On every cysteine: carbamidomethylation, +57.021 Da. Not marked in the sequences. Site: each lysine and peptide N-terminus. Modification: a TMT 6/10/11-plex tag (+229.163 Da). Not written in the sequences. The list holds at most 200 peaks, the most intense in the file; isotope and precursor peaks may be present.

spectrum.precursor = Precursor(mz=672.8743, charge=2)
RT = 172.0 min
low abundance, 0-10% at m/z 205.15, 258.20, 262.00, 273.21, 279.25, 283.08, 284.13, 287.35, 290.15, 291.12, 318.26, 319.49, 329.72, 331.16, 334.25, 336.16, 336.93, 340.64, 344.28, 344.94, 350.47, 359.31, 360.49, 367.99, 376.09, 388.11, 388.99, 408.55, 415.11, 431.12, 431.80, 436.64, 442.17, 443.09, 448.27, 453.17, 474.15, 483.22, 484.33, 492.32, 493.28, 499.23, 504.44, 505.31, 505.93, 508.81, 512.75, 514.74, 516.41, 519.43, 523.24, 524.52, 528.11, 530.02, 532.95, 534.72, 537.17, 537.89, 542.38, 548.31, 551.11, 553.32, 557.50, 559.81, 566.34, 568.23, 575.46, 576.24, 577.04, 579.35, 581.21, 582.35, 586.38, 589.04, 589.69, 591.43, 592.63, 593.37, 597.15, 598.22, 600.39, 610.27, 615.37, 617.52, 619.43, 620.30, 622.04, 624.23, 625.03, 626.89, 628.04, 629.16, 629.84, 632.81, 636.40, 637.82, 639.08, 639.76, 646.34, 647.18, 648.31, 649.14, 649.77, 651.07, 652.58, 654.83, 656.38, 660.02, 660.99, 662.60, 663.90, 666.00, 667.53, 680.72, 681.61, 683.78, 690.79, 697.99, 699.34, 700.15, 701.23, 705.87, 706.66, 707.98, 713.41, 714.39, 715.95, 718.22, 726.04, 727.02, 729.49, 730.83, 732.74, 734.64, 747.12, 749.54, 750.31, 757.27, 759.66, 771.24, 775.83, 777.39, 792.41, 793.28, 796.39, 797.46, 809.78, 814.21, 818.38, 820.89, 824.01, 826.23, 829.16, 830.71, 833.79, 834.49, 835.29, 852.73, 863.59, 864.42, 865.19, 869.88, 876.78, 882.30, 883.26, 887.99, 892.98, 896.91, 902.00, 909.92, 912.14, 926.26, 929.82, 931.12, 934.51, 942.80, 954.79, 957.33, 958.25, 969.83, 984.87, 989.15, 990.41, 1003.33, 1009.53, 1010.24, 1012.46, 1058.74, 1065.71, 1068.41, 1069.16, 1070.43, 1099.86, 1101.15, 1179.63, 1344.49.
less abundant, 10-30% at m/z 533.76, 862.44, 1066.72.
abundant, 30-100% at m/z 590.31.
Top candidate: GTPTLYFGIF (confidence 0.90)
Modifications: only the fixed ones; Molecular formula: C64[13C]4H98N11[15N]O16; Monoisotopic mass: 1343.7328 Da; Precursor error: +0.9 ppm; Bond coverage: 4 of 9; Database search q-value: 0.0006; Species: Paratrimastix pyriformis; Peptide ends: one end was not made by the enzyme; Order not fixed by the main ion series: G1-L5, I9-F10
Identified fragments: {"862.44": "b6", "1066.72": "b8", "483.22": "y4", "1009.53": "b7", "663.90": "parent-H2O 2+", "699.34": "b5", "646.34": "y5", "863.59": "b6 isotope", "484.33": "y4 isotope", "700.15": "b5 isotope", "647.18": "y5 isotope"}

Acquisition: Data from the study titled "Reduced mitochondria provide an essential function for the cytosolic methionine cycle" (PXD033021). Species sampled: Paratrimastix pyriformis. Experimental condition: material: cells; tmt channels: differential centrifugation subcellular fractions (LOPIT). Protein digestion was performed with trypsin. Fragmentation by CID; spectra measured on Orbitrap Fusion. Fragments were measured at unit resolution, so match them within 0.5 m/z.